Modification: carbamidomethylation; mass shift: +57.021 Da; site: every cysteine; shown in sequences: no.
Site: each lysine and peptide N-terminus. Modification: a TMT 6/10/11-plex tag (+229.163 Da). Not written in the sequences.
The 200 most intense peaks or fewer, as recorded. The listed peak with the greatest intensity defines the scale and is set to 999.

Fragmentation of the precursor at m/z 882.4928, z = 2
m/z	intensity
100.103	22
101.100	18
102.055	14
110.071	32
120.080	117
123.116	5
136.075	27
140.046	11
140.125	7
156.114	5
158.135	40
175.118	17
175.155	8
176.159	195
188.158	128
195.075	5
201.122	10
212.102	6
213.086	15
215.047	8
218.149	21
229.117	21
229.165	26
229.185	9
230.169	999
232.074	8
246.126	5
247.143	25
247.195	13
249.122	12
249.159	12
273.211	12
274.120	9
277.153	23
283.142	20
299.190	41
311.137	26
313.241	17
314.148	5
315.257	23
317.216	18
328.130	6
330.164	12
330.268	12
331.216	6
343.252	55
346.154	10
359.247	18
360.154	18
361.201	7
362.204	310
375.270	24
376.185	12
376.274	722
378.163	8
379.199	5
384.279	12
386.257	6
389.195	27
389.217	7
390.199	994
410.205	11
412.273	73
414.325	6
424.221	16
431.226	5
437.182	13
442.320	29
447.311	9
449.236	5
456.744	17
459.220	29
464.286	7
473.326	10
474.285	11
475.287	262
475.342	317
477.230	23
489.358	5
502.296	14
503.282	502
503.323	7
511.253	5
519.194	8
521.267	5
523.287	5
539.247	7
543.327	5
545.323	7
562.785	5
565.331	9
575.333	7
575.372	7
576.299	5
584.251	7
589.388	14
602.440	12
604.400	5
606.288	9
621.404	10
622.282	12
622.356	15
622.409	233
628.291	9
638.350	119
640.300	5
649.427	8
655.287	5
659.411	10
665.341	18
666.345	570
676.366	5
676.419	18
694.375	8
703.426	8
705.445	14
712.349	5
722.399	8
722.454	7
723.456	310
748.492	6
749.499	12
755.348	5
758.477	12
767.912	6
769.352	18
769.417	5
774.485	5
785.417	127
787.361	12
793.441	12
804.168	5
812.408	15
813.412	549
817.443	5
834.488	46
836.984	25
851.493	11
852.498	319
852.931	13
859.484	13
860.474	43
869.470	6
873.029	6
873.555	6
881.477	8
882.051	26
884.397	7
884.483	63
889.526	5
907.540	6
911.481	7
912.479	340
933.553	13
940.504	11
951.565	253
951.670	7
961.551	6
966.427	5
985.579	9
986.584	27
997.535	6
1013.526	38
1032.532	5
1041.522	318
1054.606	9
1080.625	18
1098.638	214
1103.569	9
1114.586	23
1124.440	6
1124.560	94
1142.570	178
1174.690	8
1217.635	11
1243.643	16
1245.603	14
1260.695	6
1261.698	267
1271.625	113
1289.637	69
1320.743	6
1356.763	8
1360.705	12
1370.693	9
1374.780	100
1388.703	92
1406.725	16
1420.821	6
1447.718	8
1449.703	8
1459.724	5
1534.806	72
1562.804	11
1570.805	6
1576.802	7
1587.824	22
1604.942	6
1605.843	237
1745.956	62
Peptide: CIYFVETFVK 99%
Modified residues: only the fixed ones; Monoisotopic mass: 1762.9734 Da; Precursor error: -1.3 ppm; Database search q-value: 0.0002; Protein's organism: Nematostella vectensis; Measured neutral mass: 1762.971 Da; Residues the ladder does not order: none
Matched peaks:
imm E	102.06
imm F	120.08
imm Y	136.08
VE-CO internal	201.12
VE internal	229.12
intact tag	230.17
FV internal	247.14
TF internal	249.12
IY-CO internal	249.16
IY internal	277.15
YF-CO internal	283.14
YF internal	311.14
VET internal	330.16
y1-NH3	359.25
ETF-H2O internal	360.15
a1	362.20
FVE internal	376.19
y1	376.27
ETF internal	378.16
b1	390.20
YFV internal	410.21
IYF internal	424.22
a2	475.29
y2	475.34
FVET internal	477.23
b2	503.28
IYFV internal	523.29
YFVE internal	539.25
y3-H2O	604.40
y3	622.41
a3	638.35
b3	666.35
y4-H2O	705.45
y4	723.46
a4	785.42
b4	813.41
y5-H2O	834.49
y5	852.50
a5	884.48
b5	912.48
y6-H2O	933.55
y6	951.57
a6	1013.53
b6	1041.52
y7-H2O	1080.63
y7	1098.64
b7-H2O	1124.56
b7	1142.57
y8	1261.70
b8-H2O	1271.63
b8	1289.64
y9-H2O	1356.76
a9	1360.71
b9-H2O	1370.69
y9	1374.78
b9	1388.70

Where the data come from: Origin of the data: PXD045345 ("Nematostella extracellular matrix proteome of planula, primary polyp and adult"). Sample from Nematostella vectensis. Conditions of this sample: material: decellularized mesoglea (extracellular matrix). The proteins were cleaved with trypsin. Run on Q Exactive.